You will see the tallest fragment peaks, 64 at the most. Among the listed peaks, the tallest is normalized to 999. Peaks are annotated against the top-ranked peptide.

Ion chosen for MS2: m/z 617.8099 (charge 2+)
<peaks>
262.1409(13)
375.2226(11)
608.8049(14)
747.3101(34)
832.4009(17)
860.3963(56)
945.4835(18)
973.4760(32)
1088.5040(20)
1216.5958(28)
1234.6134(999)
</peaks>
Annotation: precursor (1234.6134); b8 (860.3963); b7 (747.3101); b9 (973.4760); b10 (1088.5040); a9 (945.4835); a8 (832.4009); precursor-H2O^2 (608.8049); y2 (262.1409); y3 (375.2226)
Proposed peptide: RGMEESGLIDK
Assignment confidence: 65%
Alternative assignments: RGM[Oxidation]EEAGLIDK (confidence 25%)
More than one sequence is compatible with the scan.

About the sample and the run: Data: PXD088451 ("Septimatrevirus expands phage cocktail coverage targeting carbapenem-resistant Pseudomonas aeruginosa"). Protease used: trypsin. Spectra were acquired on timsTOF HT.